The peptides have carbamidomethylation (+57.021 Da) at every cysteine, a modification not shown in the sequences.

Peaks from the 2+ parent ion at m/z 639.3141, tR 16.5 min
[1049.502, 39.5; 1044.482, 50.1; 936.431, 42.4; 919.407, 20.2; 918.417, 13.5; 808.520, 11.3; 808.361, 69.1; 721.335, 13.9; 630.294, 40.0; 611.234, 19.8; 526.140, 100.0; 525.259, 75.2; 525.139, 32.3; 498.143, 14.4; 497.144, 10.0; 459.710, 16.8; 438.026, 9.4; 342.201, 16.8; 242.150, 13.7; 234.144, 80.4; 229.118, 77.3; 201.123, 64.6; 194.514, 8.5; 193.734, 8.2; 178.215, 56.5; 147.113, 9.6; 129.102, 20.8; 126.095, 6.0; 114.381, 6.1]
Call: DIIQSKEDDSK
Estimated probability: 99%
PTMs: none; Chemical formula: C52H88N14O23; Calculated monoisotopic mass: 1276.6147 Da; Precursor mass error: -0.8 ppm; Backbone bonds with an ion: 6 of 10; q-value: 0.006; Measured neutral mass: 1276.614 Da; Termini: one end was not made by the enzyme; Order not fixed by the main ion series: D1-I2, K6-D9
Peak assignments:
mz,ion
234.144,y_2
229.118,b_2
525.259,y_9^2
808.361,y_7
201.123,a_2
1044.482,b_9
936.431,y_8
1049.502,y_9
129.102,y_1-H2O
919.407,y_8-NH3
342.201,b_3
459.710,y_8-H2O^2
721.335,y_6
242.150,int. IQ
918.417,y_8-H2O
147.113,y_1

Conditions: Conditions of this sample: run type: standard; material: synthetic tryptic peptide pool. Instrument used: Orbitrap Fusion ETD. Fragmentation used: HCD. Sample: chemically synthesised peptides.